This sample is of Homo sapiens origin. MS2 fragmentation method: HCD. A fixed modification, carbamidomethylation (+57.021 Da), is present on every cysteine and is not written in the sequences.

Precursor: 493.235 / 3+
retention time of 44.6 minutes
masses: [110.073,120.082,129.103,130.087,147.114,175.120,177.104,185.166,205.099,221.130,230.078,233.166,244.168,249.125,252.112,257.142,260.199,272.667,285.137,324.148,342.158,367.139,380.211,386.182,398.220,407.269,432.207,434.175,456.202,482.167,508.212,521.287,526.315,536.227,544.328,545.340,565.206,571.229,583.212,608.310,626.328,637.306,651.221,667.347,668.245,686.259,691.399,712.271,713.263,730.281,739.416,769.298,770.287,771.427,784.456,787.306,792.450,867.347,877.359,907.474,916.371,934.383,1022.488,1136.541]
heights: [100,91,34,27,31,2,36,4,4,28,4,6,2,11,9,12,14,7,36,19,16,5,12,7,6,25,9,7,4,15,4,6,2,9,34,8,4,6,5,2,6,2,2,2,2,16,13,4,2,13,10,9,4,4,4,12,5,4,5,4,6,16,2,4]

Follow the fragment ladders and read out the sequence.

The 3+ precursor at m/z 493.235 corresponds to a neutral mass of 1476.683 Da.

y ladder from the C-terminus, baseline water + proton = 19.018:
y1 147.114: +128.096 = K
y2 260.199: +113.085 = L/I
y3 407.269: +147.070 = F
y4 544.328: +137.059 = H
y5 691.399: +147.071 = F
y6 792.450: +101.051 = T
y7 907.474: +115.024 = D
y9 1136.541: +229.067 = perhaps D + N (order unknown)
Between the last y ion and the whole peptide (MH+): 341.15 = an unread stretch

The b ladder begins at 1.007 (a proton) and is read from the N-terminus:
b2 205.099: +204.092 = perhaps F + G (order unknown)
b3 342.158: +137.059 = H
b4 456.202: +114.044 = N
b5 571.229: +115.027 = perhaps D
b6 686.259: +115.030 = D
b7 787.306: +101.047 = T
b8 934.383: +147.077 = F

Putting the steps together: {204.092}HN{115.027}DTFHFLK. This is not a full sequence. Each L may be isoleucine.

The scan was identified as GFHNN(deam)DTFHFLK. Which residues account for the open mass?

204.092 Da is GF, whose residues add up to 204.090.
115.027 Da is N(deam), whose residues add up to 115.027.
Total: 1476.679 Da calculated, 1476.683 Da from the precursor.

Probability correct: 95%
Peak labels:
m/z 147.114: y1
m/z 260.199: y2
m/z 407.269: y3
m/z 544.328: y4
m/z 272.667: y4^2+
m/z 691.399: y5
m/z 792.450: y6
m/z 907.474: y7
m/z 1136.541: y9
m/z 637.306: y10^2+
m/z 205.099: b2
m/z 342.158: b3
m/z 456.202: b4
m/z 571.229: b5
m/z 686.259: b6
m/z 787.306: b7
m/z 934.383: b8
m/z 536.227: b9^2+
m/z 129.103: y1-H2O
m/z 130.087: y1-NH3
m/z 526.315: y4-H2O
m/z 324.148: b3-H2O
m/z 668.245: b6-H2O
m/z 769.298: b7-H2O
m/z 770.287: b7-NH3
m/z 916.371: b8-H2O
m/z 177.104: a2
m/z 221.130: int. TF-CO
m/z 230.078: int. NN(deam)
m/z 249.125: int. TF
m/z 252.112: int. HN
m/z 257.142: int. FH-CO
m/z 285.137: int. FH
m/z 367.139: int. HNN(deam)
m/z 386.182: int. TFH
m/z 398.220: int. HFL
m/z 432.207: int. FHF
m/z 482.167: int. HNN(deam)D
m/z 110.073: immonium H
m/z 120.082: immonium F